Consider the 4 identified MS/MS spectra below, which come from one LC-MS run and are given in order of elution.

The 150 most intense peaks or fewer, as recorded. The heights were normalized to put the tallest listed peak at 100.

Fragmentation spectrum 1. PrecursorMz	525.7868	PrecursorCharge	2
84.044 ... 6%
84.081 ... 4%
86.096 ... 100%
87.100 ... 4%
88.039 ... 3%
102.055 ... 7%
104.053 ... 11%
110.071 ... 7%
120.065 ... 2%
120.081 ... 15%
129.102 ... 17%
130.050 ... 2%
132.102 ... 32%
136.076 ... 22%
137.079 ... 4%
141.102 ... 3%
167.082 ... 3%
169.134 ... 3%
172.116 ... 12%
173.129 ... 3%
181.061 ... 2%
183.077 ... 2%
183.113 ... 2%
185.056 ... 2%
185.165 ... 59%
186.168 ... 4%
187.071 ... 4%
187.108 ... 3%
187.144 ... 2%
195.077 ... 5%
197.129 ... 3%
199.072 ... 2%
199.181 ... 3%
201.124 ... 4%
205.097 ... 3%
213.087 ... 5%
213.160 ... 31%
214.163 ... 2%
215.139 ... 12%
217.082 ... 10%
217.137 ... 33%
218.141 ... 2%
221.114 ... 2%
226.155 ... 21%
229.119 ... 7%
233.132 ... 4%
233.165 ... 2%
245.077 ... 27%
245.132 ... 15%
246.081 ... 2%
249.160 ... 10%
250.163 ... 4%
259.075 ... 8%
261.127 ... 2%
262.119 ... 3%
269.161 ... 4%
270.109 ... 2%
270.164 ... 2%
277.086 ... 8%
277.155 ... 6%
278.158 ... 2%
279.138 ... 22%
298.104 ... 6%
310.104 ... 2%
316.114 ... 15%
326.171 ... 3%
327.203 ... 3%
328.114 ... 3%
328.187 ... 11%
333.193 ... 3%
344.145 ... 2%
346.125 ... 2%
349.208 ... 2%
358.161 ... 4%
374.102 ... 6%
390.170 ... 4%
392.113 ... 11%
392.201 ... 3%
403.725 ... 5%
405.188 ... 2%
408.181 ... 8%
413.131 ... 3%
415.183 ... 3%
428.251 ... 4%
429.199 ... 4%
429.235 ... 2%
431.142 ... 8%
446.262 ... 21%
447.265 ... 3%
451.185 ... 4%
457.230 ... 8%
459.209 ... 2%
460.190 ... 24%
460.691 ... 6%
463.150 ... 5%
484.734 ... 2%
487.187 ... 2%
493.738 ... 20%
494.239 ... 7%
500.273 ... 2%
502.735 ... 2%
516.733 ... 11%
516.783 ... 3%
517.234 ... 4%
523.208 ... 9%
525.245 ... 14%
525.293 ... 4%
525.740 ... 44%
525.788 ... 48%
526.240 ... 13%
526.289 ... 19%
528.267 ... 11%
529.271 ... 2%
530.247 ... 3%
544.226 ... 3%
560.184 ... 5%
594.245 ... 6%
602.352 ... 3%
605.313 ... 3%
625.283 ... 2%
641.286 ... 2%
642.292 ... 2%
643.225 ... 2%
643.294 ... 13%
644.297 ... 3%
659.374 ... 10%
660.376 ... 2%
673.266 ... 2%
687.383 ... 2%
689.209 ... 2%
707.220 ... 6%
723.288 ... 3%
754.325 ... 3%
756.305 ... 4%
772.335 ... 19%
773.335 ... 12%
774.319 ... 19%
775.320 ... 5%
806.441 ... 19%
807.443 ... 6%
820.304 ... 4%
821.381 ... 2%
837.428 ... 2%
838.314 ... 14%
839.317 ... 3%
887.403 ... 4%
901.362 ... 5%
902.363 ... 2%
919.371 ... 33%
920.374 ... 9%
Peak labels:
120.065,y_1 +T
221.114,y_2 +T
349.208,y_3 +K
446.262,y_4 +P
602.352,y_6 +GV
659.374,y_7 +G
806.441,y_8 +F
403.725,y_8^2
245.132,b_2 +ML
392.201,b_3 +F
605.313,b_6 +GGV
102.055,y_1-H2O
428.251,y_4-H2O
429.235,y_4-NH3
217.137,a_2
516.783,parent-H2O^2
525.788,parent^2
262.119,internal-FGG
327.203,internal-PKT
84.081,imm. K-NH3
86.096,imm. L/I
104.053,imm. M
120.081,imm. F
87.100,imm. L/I+i
218.141,a_2+i
447.265,y_4+i
526.289,parent^2+i
660.376,y_7+i
807.443,y_8+i
Call: MLFGGVPKTT
How sure: 0.90
Runners-up: nothing close
Modified residues: none
Backbone bonds with an ion: 7 of 9
From protein: DNA replication licensing factor MCM6 (MCM6, Q14566)
Residues: 371-380
Stretches of unproven order: M1-L2, G5-V6
Probably co-isolated: VLDEADEM(ox)L, charge 2, m/z 525.74; its peaks: y_1 132.102, b_2 213.160, y_2 279.138, b_3 328.187, y_3 408.181, b_4 457.230, y_4 523.208, b_5 528.267, y_5 594.245, b_6 643.294, y_6 723.288, b_7 772.335, y_7 838.314, b_8 919.371

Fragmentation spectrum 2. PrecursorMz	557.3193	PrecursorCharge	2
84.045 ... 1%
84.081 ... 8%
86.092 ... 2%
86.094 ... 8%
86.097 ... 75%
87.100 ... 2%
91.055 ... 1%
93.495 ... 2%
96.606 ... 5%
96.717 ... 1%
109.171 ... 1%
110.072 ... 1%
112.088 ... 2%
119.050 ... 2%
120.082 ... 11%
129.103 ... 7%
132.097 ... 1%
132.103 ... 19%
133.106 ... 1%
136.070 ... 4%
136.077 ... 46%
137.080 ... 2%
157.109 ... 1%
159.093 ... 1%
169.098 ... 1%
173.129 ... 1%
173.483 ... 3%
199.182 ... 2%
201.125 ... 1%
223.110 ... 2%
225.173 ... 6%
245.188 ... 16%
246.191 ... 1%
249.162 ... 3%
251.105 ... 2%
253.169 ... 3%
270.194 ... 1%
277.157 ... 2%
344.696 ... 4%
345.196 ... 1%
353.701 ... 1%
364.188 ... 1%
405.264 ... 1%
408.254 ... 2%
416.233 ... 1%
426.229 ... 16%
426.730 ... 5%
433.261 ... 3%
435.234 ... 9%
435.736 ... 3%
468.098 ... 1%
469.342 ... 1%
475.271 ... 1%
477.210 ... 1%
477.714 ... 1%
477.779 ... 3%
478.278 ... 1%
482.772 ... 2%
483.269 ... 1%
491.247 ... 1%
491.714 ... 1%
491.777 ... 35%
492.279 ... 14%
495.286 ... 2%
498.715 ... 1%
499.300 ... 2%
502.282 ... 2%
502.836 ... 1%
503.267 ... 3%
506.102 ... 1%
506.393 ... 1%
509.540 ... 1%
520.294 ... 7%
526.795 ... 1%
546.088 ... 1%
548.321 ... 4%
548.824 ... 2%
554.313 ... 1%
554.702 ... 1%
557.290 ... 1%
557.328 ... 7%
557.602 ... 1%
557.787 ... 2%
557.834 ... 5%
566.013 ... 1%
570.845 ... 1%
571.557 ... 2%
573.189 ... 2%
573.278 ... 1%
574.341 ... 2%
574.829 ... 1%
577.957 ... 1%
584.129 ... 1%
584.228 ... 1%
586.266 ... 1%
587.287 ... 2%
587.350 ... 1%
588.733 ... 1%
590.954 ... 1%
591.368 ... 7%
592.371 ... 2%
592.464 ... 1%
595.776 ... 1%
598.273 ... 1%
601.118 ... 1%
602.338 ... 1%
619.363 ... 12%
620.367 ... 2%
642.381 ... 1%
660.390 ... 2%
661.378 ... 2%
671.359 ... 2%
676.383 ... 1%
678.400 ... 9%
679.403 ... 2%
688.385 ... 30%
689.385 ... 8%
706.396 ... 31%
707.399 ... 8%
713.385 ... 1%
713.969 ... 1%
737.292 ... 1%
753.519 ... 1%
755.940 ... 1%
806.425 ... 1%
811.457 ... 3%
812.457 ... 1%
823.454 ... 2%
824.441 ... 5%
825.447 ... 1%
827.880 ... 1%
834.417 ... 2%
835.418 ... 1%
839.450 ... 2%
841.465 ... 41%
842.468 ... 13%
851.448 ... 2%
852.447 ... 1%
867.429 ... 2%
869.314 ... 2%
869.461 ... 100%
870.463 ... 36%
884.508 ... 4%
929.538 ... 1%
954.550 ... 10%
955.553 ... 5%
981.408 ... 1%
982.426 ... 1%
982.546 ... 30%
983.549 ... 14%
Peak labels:
132.103,y_1 +L
245.188,y_2 +L
408.254,y_3 +Y
495.286,y_4 +S
270.194,b_2 +RL
433.261,b_3 +Y
520.294,b_4 +S
619.363,b_5 +V
706.396,b_6 +S
353.701,b_6^2
869.461,b_7 +Y
435.234,b_7^2
982.546,b_8 +L
491.777,b_8^2
253.169,b_2-NH3
416.233,b_3-NH3
502.282,b_4-H2O
503.267,b_4-NH3
602.338,b_5-NH3
688.385,b_6-H2O
344.696,b_6-H2O^2
851.448,b_7-H2O
426.229,b_7-H2O^2
482.772,b_8-H2O^2
405.264,a_3
591.368,a_5
678.400,a_6
841.465,a_7
954.550,a_8
548.321,parent-H2O^2
557.328,parent^2
223.110,internal-YS-CO
249.162,internal-LY-CO
251.105,internal-YS
277.157,internal-LY
364.188,internal-LYS
86.097,imm. L/I
112.088,imm. R-NH3
136.077,imm. Y
87.100,imm. L/I+i
133.106,y_1+i
137.080,imm. Y+i
246.191,y_2+i
345.196,b_6-H2O^2+i
426.730,b_7-H2O^2+i
435.736,b_7^2+i
483.269,b_8-H2O^2+i
492.279,b_8^2+i
548.824,parent-H2O^2+i
557.834,parent^2+i
592.371,a_5+i
620.367,b_5+i
679.403,a_6+i
689.385,b_6-H2O+i
707.399,b_6+i
842.468,a_7+i
852.447,b_7-H2O+i
870.463,b_7+i
955.553,a_8+i
983.549,b_8+i
Call: RLYSVSYLL
How sure: 0.99
Runners-up: nothing close
Modified residues: none
Backbone bonds with an ion: 7 of 8
From protein: Filamin-A (FLNA, P21333)
Residues: 2612-2620
Stretches of unproven order: R1-L2

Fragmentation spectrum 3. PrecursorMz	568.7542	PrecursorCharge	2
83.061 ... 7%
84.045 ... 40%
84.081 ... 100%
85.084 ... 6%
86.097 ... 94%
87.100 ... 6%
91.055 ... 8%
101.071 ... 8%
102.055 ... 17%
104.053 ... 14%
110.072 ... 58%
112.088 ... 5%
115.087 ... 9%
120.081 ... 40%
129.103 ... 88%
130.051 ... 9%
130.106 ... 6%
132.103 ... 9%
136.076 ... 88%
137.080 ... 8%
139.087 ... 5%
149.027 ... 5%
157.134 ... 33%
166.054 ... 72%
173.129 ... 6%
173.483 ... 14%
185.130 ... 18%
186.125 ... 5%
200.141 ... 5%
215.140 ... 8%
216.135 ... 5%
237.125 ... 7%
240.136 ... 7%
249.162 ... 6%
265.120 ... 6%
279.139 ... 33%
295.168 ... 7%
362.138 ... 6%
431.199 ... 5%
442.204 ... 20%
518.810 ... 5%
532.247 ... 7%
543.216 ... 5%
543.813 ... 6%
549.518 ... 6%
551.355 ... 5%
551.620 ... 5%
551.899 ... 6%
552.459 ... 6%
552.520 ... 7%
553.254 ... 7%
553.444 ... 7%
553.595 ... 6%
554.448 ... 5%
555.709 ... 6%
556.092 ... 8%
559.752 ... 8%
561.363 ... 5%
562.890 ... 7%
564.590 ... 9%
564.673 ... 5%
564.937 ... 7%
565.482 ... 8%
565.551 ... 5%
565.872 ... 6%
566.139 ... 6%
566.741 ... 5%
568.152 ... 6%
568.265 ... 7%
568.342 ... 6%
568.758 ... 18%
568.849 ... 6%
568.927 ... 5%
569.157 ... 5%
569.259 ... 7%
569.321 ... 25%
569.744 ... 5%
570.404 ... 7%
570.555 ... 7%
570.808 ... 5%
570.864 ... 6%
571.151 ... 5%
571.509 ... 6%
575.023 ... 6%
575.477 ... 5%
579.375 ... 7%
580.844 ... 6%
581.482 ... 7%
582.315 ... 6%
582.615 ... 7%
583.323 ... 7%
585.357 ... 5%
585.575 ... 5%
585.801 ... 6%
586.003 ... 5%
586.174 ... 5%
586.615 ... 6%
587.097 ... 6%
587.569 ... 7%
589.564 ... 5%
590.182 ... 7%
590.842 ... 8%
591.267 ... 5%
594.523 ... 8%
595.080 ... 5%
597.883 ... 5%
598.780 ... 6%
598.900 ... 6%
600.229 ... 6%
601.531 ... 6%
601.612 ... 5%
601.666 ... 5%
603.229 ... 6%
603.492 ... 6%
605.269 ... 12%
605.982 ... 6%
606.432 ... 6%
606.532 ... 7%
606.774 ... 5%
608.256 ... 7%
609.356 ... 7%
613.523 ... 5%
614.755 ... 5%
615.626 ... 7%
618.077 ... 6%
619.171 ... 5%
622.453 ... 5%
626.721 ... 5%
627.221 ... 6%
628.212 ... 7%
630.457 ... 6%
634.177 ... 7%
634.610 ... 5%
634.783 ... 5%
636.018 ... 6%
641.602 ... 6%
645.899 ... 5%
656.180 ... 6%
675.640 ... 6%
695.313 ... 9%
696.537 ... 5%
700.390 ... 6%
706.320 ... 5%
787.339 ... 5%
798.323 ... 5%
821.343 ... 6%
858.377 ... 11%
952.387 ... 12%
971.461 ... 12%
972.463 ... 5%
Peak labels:
166.054,y_1 +M(ox)
279.139,y_2 +L
442.204,y_3 +Y
605.269,y_4 +Y
706.320,y_5 +T
821.343,y_6 +D
952.387,y_7 +M
185.130,b_2 +AL
431.199,b_4 +MD
532.247,b_5 +T
695.313,b_6 +Y
858.377,b_7 +Y
971.461,b_8 +L
102.055,y_1-CH4SO
215.140,y_2-CH4SO
157.134,a_2
559.752,parent-H2O^2
568.758,parent^2
543.216,internal-DTYY
86.097,imm. L/I
104.053,imm. M
136.076,imm. Y
87.100,imm. L/I+i
137.080,imm. Y+i
972.463,b_8+i
Call: ALMDTYYLM(ox)
How sure: 0.99
Runners-up: nothing close
Modified residues: oxidation on M9
Backbone bonds with an ion: 7 of 8
From protein: Replication factor C subunit 1 (RFC1, P35251)
Residues: 1023-1031
Stretches of unproven order: A1-L2

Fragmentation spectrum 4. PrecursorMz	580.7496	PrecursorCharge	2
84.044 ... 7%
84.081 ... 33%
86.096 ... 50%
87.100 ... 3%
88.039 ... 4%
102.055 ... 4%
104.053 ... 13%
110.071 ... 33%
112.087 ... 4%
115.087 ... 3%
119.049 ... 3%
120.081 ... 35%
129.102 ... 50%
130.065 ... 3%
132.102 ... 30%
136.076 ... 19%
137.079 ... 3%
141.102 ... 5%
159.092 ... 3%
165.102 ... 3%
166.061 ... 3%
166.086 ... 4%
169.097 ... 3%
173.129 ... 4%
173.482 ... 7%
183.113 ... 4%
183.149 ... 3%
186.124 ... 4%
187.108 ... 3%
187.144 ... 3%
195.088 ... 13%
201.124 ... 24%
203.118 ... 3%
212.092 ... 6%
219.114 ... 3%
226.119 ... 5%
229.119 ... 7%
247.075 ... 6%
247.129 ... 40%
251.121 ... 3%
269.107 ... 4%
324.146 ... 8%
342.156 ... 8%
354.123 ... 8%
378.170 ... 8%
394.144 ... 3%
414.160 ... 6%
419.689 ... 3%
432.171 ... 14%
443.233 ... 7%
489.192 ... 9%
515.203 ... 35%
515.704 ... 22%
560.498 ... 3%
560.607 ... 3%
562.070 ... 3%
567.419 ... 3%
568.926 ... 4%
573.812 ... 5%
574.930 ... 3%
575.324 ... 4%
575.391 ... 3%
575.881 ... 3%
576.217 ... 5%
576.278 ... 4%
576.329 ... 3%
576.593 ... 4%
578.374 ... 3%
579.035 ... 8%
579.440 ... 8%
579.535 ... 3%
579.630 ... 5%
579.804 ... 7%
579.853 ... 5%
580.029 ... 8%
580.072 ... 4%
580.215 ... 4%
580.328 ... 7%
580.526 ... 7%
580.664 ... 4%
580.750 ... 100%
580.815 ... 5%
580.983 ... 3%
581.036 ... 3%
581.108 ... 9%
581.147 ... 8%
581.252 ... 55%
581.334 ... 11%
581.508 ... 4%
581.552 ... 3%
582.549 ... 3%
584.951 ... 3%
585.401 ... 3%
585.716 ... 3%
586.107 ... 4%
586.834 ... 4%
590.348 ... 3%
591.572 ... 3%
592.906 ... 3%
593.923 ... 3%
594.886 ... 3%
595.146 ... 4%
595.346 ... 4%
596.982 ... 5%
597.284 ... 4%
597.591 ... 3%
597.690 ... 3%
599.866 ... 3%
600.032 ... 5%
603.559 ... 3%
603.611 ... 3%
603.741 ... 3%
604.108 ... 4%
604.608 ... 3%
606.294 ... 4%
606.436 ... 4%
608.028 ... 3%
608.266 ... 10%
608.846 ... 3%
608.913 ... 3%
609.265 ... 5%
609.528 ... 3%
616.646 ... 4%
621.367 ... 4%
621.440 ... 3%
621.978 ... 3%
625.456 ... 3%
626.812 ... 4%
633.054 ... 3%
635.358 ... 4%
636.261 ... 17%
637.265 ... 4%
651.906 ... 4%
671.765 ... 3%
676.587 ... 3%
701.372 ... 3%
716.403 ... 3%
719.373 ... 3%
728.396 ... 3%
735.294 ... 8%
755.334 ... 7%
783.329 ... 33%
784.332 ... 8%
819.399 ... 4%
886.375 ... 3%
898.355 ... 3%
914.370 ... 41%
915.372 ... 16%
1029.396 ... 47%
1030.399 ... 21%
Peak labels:
132.102,y_1 +I
247.129,y_2 +D
378.170,y_3 +M
432.171,b_3 +YMH
489.192,b_4 +G
636.261,b_5 +F
783.329,b_6 +F
914.370,b_7 +M
1029.396,b_8 +D
515.203,b_8^2
229.119,y_2-H2O
414.160,b_3-H2O
608.266,a_5
755.334,a_6
886.375,a_7
580.750,parent^2
195.088,internal-HG
247.075,internal-MD
269.107,internal-MH
342.156,internal-HGF
394.144,internal-FMD
86.096,imm. L/I
88.039,imm. D
104.053,imm. M
110.071,imm. H
120.081,imm. F
136.076,imm. Y
87.100,imm. L/I+i
137.079,imm. Y+i
515.704,b_8^2+i
609.265,a_5+i
637.265,b_5+i
784.332,b_6+i
915.372,b_7+i
1030.399,b_8+i
Call: YMHGFFMDI
How sure: 0.99
Runners-up: nothing close
Modified residues: none
Backbone bonds with an ion: 6 of 8
From protein: Nucleolar protein 10 (NOL10, Q9BSC4)
Residues: 398-406
Stretches of unproven order: Y1-H3

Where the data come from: Organism(s): Homo sapiens. Recorded for this sample: run type: fraction series; strain: SK-N-MC expressing HLA-A*02:01; material: cells; health: Ewing sarcoma; treatment: interferon gamma; dose: 100 IU/mL; time: 24 h; extract: HLA class I peptides (bb7.2 immunoprecipitation); fraction: 10. The spectra come from peptides that were not subjected to protease digestion. MS instrument: Orbitrap Fusion | fragmentation: HCD.